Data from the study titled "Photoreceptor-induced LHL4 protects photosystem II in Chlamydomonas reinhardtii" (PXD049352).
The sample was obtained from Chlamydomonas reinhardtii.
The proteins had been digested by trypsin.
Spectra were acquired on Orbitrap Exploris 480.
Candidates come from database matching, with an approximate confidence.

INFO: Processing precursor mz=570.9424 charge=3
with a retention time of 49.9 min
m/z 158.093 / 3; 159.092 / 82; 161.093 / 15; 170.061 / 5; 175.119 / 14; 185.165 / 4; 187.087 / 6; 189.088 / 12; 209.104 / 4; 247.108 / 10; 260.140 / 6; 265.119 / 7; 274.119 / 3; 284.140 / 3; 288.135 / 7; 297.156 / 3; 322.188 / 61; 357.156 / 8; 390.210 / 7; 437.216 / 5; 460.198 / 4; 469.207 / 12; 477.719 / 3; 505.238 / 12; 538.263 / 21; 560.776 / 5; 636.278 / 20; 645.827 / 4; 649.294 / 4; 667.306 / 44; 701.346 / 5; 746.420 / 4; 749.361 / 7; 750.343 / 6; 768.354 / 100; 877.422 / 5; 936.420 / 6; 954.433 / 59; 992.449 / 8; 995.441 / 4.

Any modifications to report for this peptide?
No, there is none to report.

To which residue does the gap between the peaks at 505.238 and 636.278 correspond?
A gap of 131.040 fits methionine (M), residue mass 131.040.

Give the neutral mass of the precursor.
Neutral mass = 3 × (m/z − 1.00728) = 1709.805 Da.

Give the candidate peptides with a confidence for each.
EYQGLKDQLMDNTR
Chance of being right: 99%

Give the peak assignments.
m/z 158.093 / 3 y1-NH3; 159.092 / 82 ?; 161.093 / 15 ?; 170.061 / 5 ?; 175.119 / 14 y1; 185.165 / 4 ?; 187.087 / 6 ?; 189.088 / 12 ?; 209.104 / 4 ?; 247.108 / 10 ?; 260.140 / 6 ?; 265.119 / 7 a2; 274.119 / 3 ?; 284.140 / 3 ?; 288.135 / 7 ?; 297.156 / 3 ?; 322.188 / 61 ?; 357.156 / 8 ?; 390.210 / 7 y3; 437.216 / 5 ?; 460.198 / 4 ?; 469.207 / 12 ?; 477.719 / 3 ?; 505.238 / 12 y4; 538.263 / 21 ?; 560.776 / 5 y9 2+; 636.278 / 20 y5; 645.827 / 4 y11 2+; 649.294 / 4 ?; 667.306 / 44 ?; 701.346 / 5 y12-NH3 2+; 746.420 / 4 ?; 749.361 / 7 y6; 750.343 / 6 ?; 768.354 / 100 ?; 877.422 / 5 y7; 936.420 / 6 ?; 954.433 / 59 ?; 992.449 / 8 y8; 995.441 / 4 ?.

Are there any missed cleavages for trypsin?
After K6; 1 in total.

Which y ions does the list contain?
y1, y3, y4, y5, y6, y7, y8, y9 and y11.